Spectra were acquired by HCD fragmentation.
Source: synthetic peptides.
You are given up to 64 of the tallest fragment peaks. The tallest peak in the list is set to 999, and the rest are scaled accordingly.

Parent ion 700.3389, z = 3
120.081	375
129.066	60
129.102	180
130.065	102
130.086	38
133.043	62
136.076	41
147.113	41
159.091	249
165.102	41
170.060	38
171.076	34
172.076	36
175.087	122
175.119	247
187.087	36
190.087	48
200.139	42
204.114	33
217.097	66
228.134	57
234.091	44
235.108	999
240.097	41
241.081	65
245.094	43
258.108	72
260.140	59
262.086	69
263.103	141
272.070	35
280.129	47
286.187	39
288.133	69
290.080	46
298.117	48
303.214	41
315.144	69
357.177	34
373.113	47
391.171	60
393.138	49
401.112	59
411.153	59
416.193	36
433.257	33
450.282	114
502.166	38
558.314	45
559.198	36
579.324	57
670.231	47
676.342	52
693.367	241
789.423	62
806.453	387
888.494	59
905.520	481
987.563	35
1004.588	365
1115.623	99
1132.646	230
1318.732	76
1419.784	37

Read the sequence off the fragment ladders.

Since the precursor at m/z 700.3389 has charge 3+, its neutral mass is 2097.995 Da.

The y series goes from the C-terminus, and its starting value is water plus a proton (19.018):
y1 175.119: +156.101 = R
y2 303.214: +128.095 = K
y3 450.282: +147.068 = F
y4 579.324: +129.042 = E
y5 693.367: +114.043 = N
y6 806.453: +113.086 = L/I
y7 905.520: +99.067 = V
y8 1004.588: +99.068 = V
y9 1132.646: +128.058 = Q
y10 1318.732: +186.086 = W
y11 1419.784: +101.052 = T
From the final y ion to the full peptide (MH+): 679.22 = an unresolved gap

Combined: <gap 679.22>TWQVVLNEFKR. These steps give only the mass of each gap. Mass does not tell L from I, so L stands for either.

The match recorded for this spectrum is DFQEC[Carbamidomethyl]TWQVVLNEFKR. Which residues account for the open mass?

679.22 Da is DFQEC[Carbamidomethyl], whose residues add up to 679.227.
The peptide's calculated mass is 2097.994 Da.

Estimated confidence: 0.99
Marked peaks:
235.108 → a2
905.520 → y7
806.453 → y6
120.081 → F immonium
1004.588 → y8
159.091 → W immonium
175.119 → y1
693.367 → y5
1132.646 → y9
263.103 → b2
450.282 → y3
1115.623 → y9-NH3
1318.732 → y10
258.108 → int QE
262.086 → int C[Carbamidomethyl]T
288.133 → int TW
315.144 → int WQ
789.423 → y6-NH3
133.043 → C(cam) immonium
260.140 → int TW-CO
888.494 → y7-NH3
579.324 → y4
228.134 → int QV
676.342 → y5-NH3
290.080 → int EC[Carbamidomethyl]
558.314 → y9-NH3²⁺
234.091 → int C[Carbamidomethyl]T-CO
245.094 → b2-H2O
200.139 → int QV-CO
303.214 → y2
240.097 → int QE-H2O
286.187 → y2-NH3
1419.784 → y11
416.193 → int TWQ
987.563 → y8-NH3
272.070 → int EC[Carbamidomethyl]-H2O
357.177 → int LNE
433.257 → y3-NH3